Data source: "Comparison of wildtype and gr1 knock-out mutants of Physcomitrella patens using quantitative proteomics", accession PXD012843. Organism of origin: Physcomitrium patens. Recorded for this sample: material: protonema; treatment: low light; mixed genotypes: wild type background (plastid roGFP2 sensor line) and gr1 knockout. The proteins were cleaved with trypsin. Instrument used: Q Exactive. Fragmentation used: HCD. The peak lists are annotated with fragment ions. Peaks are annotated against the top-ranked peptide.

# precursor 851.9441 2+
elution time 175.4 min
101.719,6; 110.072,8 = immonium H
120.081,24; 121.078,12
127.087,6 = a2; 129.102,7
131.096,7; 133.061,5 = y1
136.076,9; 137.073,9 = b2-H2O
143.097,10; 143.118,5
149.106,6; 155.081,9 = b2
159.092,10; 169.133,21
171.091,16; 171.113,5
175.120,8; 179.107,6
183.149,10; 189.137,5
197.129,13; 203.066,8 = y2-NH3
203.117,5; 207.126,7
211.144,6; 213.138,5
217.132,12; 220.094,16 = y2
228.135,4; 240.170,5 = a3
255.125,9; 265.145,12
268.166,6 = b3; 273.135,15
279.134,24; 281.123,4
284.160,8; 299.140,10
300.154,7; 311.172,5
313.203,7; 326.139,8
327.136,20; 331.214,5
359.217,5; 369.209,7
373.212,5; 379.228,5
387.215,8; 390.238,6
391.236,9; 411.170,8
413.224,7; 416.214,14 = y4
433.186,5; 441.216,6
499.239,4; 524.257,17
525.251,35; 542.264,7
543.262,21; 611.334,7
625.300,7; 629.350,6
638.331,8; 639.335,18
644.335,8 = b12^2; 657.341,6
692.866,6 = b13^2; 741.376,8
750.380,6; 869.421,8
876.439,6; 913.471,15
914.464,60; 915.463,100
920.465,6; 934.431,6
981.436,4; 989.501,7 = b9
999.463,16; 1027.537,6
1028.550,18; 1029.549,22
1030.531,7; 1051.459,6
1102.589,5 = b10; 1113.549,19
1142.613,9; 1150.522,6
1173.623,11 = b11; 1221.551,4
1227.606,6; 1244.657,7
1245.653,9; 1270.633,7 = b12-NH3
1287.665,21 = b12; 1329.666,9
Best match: GPLENLLDHLANPVSN - probable
Formula: C74H119N21O25
Error: +3.0 ppm
Share of listed intensity explained: 14%
Bonds covered: 9 of 15
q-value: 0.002
Protein match: Chlorophyll a-b binding protein, chloroplastic (LOC112296073, A0A2K1IZ77)
Protein positions: 280-295